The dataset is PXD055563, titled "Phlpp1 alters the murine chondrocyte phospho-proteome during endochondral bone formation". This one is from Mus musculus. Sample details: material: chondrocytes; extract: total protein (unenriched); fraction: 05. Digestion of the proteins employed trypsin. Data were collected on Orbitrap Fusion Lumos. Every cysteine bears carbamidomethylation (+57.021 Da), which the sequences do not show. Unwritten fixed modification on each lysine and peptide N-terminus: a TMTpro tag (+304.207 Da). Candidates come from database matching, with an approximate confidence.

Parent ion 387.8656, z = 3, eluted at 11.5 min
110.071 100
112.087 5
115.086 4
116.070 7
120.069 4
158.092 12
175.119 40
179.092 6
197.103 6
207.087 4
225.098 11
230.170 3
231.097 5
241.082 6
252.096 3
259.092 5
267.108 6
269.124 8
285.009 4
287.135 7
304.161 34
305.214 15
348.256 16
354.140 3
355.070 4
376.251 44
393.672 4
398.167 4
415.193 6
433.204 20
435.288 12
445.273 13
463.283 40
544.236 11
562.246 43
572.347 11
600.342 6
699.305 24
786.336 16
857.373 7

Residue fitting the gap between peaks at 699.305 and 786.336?
The gap amounts to 87.031; the matching residue is serine (S) at residue mass 87.032.

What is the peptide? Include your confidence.
1) ASHEEER [near certain, 99%]

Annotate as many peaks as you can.
110.071 immonium H; 376.251 b1; 562.246 y4; 463.283 b2; 175.119 y1; 304.161 y2; 699.305 y5; 433.204 y3; 348.256 a1; 786.336 y6; 305.214 cleaved tag; 445.273 b2-H2O; 435.288 a2; 158.092 y1-NH3; 544.236 y4-H2O; 225.098 int SH; 572.347 a3; 287.135 y2-NH3; 241.082 int EE-H2O; 415.193 y3-H2O; 267.108 int HE; 197.103 int SH-CO; 600.342 b3; 231.097 int EE-CO; 112.087 immonium R-NH3; 259.092 int EE; 207.087 int SH-H2O; 393.672 y6++; 354.140 int SHE